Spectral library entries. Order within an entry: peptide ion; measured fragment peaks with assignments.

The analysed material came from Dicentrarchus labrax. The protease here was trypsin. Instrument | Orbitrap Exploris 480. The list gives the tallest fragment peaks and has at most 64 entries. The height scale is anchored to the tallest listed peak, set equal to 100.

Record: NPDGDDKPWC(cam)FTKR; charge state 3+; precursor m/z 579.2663
120.0808/13 imm. F
129.1022/73
130.0864/23
133.0430/9 imm. C(cam)
136.0758/17
147.1129/45
155.0943/9
159.0930/10 imm. W
167.0557/9
173.1290/11
175.1192/28 y1
185.0922/10
195.0753/13 b2-NH3
212.1028/9 b2
213.0868/10
215.1391/100
221.0841/11
223.1559/12
225.0981/10
226.1206/10
243.1339/44
246.1812/14
251.1506/11
253.0932/14
270.1192/17
299.0625/10
310.2123/10
355.0703/23
357.0682/41
358.1609/12
425.2426/17
466.2407/21
481.2260/13
488.2830/12
494.2357/28
497.7505/34 y7²⁺
515.2469/10
534.3054/14 y4-NH3
541.2523/38 y13³⁺
544.5797/10
551.3304/20 y4
553.9119/18
554.2458/20
561.3187/22
561.8041/16
562.3101/26
567.9153/13
569.7676/17
619.3133/13 y9²⁺
651.3458/18
652.3490/24
705.3358/31 y11²⁺
711.3610/25 y5
735.3876/12
762.8482/35 y12²⁺
799.3842/13
849.4153/18
850.4127/41
897.4294/14
913.3995/19
914.4073/70
979.4555/19
994.4922/45 y7
1043.4545/32
Reliability: almost certain, 99%